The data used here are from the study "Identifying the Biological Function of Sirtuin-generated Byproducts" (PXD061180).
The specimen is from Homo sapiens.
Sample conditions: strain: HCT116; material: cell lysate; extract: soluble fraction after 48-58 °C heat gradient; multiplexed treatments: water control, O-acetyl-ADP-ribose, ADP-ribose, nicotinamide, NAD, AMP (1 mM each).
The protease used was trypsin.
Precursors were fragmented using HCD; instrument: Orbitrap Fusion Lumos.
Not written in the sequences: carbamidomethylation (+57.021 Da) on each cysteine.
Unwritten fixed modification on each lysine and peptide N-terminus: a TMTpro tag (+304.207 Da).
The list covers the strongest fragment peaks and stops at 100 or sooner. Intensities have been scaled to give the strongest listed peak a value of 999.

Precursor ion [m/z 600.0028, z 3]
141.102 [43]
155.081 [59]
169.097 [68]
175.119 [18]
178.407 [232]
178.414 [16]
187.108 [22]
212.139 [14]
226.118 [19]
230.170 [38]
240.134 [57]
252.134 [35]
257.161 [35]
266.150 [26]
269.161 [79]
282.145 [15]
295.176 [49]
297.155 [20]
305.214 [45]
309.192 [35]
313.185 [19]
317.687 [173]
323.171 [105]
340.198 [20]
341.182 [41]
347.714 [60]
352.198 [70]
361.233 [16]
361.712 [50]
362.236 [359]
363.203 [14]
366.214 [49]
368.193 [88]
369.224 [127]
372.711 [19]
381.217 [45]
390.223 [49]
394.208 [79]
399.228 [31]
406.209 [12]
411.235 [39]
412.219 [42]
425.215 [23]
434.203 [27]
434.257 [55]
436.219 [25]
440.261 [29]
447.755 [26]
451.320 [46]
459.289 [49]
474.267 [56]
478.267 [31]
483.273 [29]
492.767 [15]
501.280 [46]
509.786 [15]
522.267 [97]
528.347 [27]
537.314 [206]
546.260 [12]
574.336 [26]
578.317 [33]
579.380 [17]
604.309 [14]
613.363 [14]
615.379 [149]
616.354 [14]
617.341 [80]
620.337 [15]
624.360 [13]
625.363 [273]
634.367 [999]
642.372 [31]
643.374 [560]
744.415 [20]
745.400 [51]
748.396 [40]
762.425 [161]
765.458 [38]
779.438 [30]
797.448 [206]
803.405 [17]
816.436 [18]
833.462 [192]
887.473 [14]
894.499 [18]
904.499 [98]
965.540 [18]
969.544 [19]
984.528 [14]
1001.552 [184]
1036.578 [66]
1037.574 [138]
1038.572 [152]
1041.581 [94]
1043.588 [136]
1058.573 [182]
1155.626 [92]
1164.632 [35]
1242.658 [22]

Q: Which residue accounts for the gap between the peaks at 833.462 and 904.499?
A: Gap 71.037: alanine (A), residue mass 71.037.

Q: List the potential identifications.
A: GPPSPGPAAQPPAPPR (very high)

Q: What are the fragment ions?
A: 141.102 -> int. PA-CO, 155.081 -> int. PG, 169.097 -> int. PA, 175.119 -> y1, 226.118 -> int. QP, 240.134 -> int. PAA, 252.134 -> int. PGP, 266.150 -> int. PPA, 269.161 -> y5(2+), 282.145 -> int. PPS, 297.155 -> int. AQP, 305.214 -> intact tag, 317.687 -> y6(2+), 323.171 -> int. QPP, 352.198 -> y3-NH3, 362.236 -> b1, 363.203 -> int. PPAP, 368.193 -> int. PAAQ, 369.224 -> y3, 394.208 -> int. AQPP, 436.219 -> int. PPSPG, 440.261 -> y4, 459.289 -> b2, 492.767 -> y10-NH3(2+), 501.280 -> y10(2+), 522.267 -> int. PGPAAQ, 528.347 -> a3, 537.314 -> y5, 578.317 -> y12(2+), 615.379 -> a4, 617.341 -> y6-NH3, 625.363 -> b4-H2O, 634.367 -> y6, 643.374 -> b4, 745.400 -> y7-NH3, 762.425 -> y7, 779.438 -> b6-H2O, 797.448 -> b6, 816.436 -> y8-NH3, 833.462 -> y8, 887.473 -> y9-NH3, 894.499 -> b7, 904.499 -> y9, 965.540 -> b8, 984.528 -> y10-NH3, 1001.552 -> y10, 1036.578 -> b9, 1058.573 -> y11, 1155.626 -> y12, 1164.632 -> b10, 1242.658 -> y13

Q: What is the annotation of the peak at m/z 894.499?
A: The peak at m/z 894.499 belongs to b7, i.e. the first 7 residues (GPPSPGP), charge 1+.

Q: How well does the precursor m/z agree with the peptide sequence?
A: Expected m/z 600.0025; deviation +0.4 ppm.

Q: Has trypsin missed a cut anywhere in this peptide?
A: No.

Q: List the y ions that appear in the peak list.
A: y1, y3, y4, y5, y6, y7, y8, y9, y10, y11, y12 and y13.